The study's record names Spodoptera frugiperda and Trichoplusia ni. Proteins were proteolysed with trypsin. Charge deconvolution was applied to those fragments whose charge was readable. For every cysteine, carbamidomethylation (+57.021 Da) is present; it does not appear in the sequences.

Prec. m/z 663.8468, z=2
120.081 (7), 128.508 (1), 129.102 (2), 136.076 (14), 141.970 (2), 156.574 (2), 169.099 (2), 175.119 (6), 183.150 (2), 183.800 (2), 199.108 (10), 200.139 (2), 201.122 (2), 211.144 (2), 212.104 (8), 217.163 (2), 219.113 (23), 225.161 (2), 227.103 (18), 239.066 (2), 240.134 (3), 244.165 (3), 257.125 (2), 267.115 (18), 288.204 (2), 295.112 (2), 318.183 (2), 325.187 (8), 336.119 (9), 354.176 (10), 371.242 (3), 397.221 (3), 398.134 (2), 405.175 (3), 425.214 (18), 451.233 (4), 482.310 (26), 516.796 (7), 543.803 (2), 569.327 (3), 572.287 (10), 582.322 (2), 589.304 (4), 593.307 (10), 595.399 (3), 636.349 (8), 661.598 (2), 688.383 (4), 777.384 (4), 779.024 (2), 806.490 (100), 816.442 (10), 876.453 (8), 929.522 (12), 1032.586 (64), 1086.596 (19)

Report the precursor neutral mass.
1325.679 Da. Working: subtract the proton mass 1.00728 from the m/z, then multiply by 2.

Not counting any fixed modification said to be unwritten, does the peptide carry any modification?
No, nothing to report.

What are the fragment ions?
y1 +R 175.119; y2 +L 288.204; y4 +PP 482.310; y5 +L 595.399; y7 +PN 806.490; y9 +PE 1032.586; y9^2 516.796; y10^2 +M 582.322; b2 +YM 295.112; a2 267.115; internal-LP-CO 183.150; internal-PE-CO 199.108; internal-LP 211.144; internal-PN 212.104; internal-PE 227.103; internal-PNL 325.187; imm Y 136.076

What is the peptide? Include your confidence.
YMPEPNLPPLR, confident

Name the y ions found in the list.
y1, y2, y4, y5, y7, y9 and y10.

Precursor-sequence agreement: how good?
m/z calculated: 663.8474. Resulting error: -0.9 ppm.

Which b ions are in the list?
b2.

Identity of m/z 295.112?
The peak at m/z 295.112 belongs to b2, i.e. the first 2 residues (YM), charge 1+.